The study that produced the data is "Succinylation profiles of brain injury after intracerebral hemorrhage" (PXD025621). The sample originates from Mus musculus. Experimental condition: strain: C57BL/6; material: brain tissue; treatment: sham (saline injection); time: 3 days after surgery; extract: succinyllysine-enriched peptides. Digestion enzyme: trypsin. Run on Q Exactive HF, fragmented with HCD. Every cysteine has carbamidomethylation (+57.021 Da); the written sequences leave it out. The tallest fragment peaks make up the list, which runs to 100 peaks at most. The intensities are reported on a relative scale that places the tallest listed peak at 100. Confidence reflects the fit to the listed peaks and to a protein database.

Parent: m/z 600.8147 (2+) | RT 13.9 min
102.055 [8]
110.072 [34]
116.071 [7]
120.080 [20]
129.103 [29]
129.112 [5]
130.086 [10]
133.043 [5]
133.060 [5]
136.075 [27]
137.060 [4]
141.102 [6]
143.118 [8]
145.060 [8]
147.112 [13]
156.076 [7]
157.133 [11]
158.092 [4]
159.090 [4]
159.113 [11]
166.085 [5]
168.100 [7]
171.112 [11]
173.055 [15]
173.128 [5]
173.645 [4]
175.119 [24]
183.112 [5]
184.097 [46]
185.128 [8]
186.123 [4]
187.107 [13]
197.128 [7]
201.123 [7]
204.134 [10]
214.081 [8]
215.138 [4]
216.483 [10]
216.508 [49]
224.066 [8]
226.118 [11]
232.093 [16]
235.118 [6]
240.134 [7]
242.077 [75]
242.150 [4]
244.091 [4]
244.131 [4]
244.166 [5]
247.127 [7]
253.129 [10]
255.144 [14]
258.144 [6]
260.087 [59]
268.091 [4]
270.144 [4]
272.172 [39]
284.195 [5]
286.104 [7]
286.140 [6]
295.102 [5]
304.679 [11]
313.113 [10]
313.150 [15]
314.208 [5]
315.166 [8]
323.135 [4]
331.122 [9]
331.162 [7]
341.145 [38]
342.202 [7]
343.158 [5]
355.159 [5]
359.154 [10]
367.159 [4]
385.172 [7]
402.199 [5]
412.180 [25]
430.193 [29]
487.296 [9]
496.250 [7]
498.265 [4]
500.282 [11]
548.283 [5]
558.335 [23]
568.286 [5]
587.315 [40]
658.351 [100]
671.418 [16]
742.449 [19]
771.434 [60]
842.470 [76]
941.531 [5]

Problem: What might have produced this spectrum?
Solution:
1) DGSVAIASK[Succinyl]PR: confident, 99%

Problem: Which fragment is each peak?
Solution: y1+ at 175.119, y2+ at 272.172, y3+ at 500.282, y4+ at 587.315, y5+ at 658.351, y6+ at 771.434, y7+ at 842.470, y8+ at 941.531, b2+ at 173.055, b3+ at 260.087, b4+ at 359.154, b5+ at 430.193, y1-NH3+ at 158.092, y2-NH3+ at 255.144, b3-H2O+ at 242.077, b4-H2O+ at 341.145, b5-H2O+ at 412.180, a2+ at 145.060, a3+ at 232.093, a4+ at 331.162, a5+ at 402.199, VA-CO internal at 143.118, AI-CO internal at 157.133, SV-CO internal at 159.113, VA internal at 171.112, AI internal at 185.128, SV internal at 187.107, GSV-H2O internal at 226.118, SVA-H2O internal at 240.134, GSV internal at 244.131, SVA internal at 258.144, VAI internal at 284.195, GSVA internal at 315.166, immonium R at 129.112

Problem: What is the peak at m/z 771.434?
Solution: Peak at m/z 771.434, assigned y6+: the last 6 residues (IASKPR), charge 1+.

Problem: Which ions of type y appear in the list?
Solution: y1, y2, y3, y4, y5, y6, y7 and y8.

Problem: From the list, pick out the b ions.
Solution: b2, b3, b4 and b5.